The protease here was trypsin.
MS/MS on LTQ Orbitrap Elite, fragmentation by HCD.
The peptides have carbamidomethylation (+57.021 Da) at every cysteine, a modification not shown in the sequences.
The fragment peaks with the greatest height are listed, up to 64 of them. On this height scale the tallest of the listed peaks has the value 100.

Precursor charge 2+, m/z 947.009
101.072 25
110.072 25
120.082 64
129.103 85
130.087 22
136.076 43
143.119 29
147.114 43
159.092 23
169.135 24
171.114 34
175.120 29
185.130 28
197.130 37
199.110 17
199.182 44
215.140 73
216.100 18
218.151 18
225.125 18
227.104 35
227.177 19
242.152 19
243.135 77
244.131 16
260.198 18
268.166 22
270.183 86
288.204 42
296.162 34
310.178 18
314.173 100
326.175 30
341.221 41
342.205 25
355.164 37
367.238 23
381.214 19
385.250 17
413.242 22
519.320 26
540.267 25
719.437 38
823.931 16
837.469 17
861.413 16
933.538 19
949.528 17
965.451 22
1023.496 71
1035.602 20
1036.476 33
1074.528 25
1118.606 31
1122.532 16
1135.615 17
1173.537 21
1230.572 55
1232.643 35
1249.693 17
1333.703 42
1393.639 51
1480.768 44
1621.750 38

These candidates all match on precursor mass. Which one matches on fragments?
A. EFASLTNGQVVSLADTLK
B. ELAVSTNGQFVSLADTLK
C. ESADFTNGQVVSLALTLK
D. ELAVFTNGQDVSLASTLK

D (ELAVFTNGQDVSLASTLK).

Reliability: 0.99
Interpreted peaks: immonium Q at 101.072, immonium F at 120.082, y1-18 at 129.103, y1-17 at 130.087, y1 at 147.114, a2 at 215.140, b2-18 at 225.125, b2 at 243.135, y2 at 260.198, b3-18 at 296.162, b3 at 314.173, a4 at 385.250, b4 at 413.242, y5 at 519.320, y7 at 719.437, y9 at 933.538, y11 at 1118.606, y12 at 1232.643, y13 at 1333.703, y14 at 1480.768